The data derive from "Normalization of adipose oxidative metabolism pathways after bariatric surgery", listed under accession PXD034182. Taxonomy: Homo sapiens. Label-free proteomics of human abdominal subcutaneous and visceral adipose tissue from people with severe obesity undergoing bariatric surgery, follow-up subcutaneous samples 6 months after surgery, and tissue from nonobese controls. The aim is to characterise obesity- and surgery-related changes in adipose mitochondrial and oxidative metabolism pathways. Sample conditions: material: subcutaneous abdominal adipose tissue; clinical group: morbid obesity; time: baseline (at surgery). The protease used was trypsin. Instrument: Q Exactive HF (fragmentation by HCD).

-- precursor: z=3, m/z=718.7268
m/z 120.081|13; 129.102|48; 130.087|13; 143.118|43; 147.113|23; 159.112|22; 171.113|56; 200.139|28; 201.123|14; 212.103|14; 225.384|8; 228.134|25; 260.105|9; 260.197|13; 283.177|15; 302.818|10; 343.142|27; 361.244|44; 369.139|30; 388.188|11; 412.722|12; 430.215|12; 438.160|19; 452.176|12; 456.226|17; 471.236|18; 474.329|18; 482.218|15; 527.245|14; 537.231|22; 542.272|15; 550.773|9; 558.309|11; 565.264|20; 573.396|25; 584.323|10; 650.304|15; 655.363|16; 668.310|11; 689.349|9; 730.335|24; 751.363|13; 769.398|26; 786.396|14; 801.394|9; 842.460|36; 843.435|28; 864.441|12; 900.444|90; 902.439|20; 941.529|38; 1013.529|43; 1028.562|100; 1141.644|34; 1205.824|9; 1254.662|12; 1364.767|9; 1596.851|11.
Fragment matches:
  147.113 y1
  260.197 y2
  361.244 y3
  474.329 y4
  573.396 y5
  842.460 y8
  941.529 y9
  1028.562 y10
  1141.644 y11
  1596.851 y15
  171.113 b2
  228.134 b3
  430.215 b5
  558.309 b6
  655.363 b7
  769.398 b8
  900.444 b9
  1013.529 b10
  129.102 y1-H2O
  130.087 y1-NH3
  143.118 a2
  200.139 a3
  201.123 int. IS
  212.103 int. PN
  260.105 int. AGM
  343.142 int. PNM
  369.139 int. VN[Ammonia-loss]GD
  456.226 int. PNMI
  471.236 int. KPNM
Peptide candidates:
- VAGMAKPNMIISVN[Ammonia-loss]GDVITIK (0.70)
Neutral mass: 2153.159 Da